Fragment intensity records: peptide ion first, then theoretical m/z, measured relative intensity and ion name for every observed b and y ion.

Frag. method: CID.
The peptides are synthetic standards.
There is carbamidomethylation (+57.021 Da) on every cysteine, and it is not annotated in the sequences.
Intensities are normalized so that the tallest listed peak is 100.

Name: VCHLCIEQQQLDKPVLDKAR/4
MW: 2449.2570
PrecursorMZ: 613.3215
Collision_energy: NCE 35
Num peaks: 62
175.119 1 y1
187.629 1 y3^2
199.086 2 b3^2
201.459 2 y5^3
245.143 2 y4^2
246.156 4 y2
255.628 2 b4^2
260.106 6 b2
301.685 1 y5^2
309.531 2 y8^3
335.644 3 b5^2
351.219 1 y6^2
374.251 13 y3
385.568 8 y10^3
392.186 6 b6^2
397.165 10 b3
399.745 7 y7^2
428.254 3 y11^3
456.707 11 b7^2
463.793 27 y8^2
470.940 8 y12^3
489.278 13 y4
510.249 13 b4
513.626 11 y13^3
520.736 11 b8^2
521.306 31 y9^2
551.601 9 b13^3
556.641 30 y14^3
577.848 42 y10^2
584.766 29 b9^2
594.335 33 y15^3
602.362 37 y5
641.878 23 y11^2
647.679 20 y16^3
648.795 14 b10^2
654.669 4 b16^3
670.280 13 b5
685.374 31 y17^3
693.012 4 b17^3
701.430 8 y6
705.907 27 y12^2
731.060 100 y18^3
759.389 3 b19^3
762.850 16 b12^2
769.936 26 y13^2
783.364 23 b6
784.403 12 y19^3
798.483 27 y7
826.898 12 b13^2
834.457 17 y14^2
875.424 3 b14^2
890.999 9 y15^2
912.407 22 b7
924.958 6 b15^2
926.578 6 y8
971.015 4 y16^2
981.500 2 b16^2
1027.557 2 y17^2
1039.014 3 b17^2
1040.465 6 b8
1041.605 7 y9
1096.086 1 y18^2

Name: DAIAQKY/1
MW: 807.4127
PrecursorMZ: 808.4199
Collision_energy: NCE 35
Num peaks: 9
300.155 31 b3
310.176 20 y2
371.193 31 b4
438.235 11 y3
499.251 36 b5
509.272 25 y4
622.356 12 y5
627.346 100 b6
693.393 35 y6

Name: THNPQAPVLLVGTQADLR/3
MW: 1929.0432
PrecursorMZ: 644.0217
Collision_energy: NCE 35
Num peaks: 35
239.114 4 b2
288.203 22 y2
301.666 1 y5^2
353.157 3 b3
380.701 1 y7^2
403.230 12 y3
423.217 3 b8^2
430.235 4 y8^2
474.267 24 y4
479.759 13 b9^2
486.777 5 y9^2
536.301 100 b10^2
543.319 2 y10^2
578.268 5 b5
585.835 94 b11^2
592.854 1 y11^2
602.326 14 y5
614.346 34 b12^2
649.305 3 b6
664.870 15 b13^2
676.898 1 y13^2
703.373 19 y6
728.899 37 b14^2
760.395 77 y7
764.418 25 b15^2
789.454 2 y15^2
821.931 23 b16^2
845.426 6 b8
846.476 4 y16^2
859.463 17 y8
878.473 33 b17^2
958.510 8 b9
972.547 4 y9
1071.595 12 b10
1170.663 4 b11

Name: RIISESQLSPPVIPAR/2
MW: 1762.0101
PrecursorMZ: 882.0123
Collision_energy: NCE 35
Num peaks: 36
343.209 21 y3
383.277 7 b3
456.293 14 y4
470.309 14 b4
539.324 14 y10^2
555.361 14 y5
556.309 14 b10^2
582.840 14 y11^2
599.351 43 b5
604.835 7 b11^2
647.362 7 y12^2
652.414 21 y6
654.370 36 b12^2
686.383 21 b6
690.878 14 y13^2
710.912 21 b13^2
747.420 14 y14^2
749.467 100 y7
759.438 21 b14^2
794.956 29 b15^2
803.962 14 y15^2
814.442 43 b7
836.499 93 y8
927.526 29 b8
949.583 29 y9
1014.558 93 b9
1077.641 21 y10
1164.674 93 y11
1208.663 7 b11
1293.716 7 y12
1307.732 21 b12
1380.748 14 y13
1420.816 71 b13
1493.832 21 y14
1588.906 43 b15
1606.916 36 y15

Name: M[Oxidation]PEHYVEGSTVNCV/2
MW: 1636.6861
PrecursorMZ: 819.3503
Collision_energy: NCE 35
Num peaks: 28
278.117 12 y2
374.138 6 b3
392.160 41 y3
491.228 6 y4
511.197 8 b4
574.240 3 b10^2
592.276 17 y5
623.774 6 b11^2
632.785 3 y11^2
674.260 15 b5
679.308 7 y6
680.796 26 b12^2
697.306 17 y12^2
736.329 24 y7
745.833 11 y13^2
760.811 100 b13^2
773.329 70 b6
865.372 31 y8
902.371 59 b7
959.393 10 b8
964.440 6 y9
1046.425 37 b9
1127.504 29 y10
1147.472 15 b10
1246.541 58 b11
1264.563 2 y11
1360.584 29 b12
1393.605 2 y12

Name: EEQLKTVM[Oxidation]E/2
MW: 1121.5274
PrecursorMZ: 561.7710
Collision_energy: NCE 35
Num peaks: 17
259.092 5 b2
295.096 56 y2
368.699 33 y6^2
387.151 2 b3
394.164 7 y3
432.728 23 y7^2
488.244 100 b8^2
495.212 35 y4
497.250 7 y8^2
500.235 28 b4
623.307 49 y5
628.330 7 b5
736.391 16 y6
828.446 7 b7
864.450 9 y7
975.482 9 b8
993.492 7 y8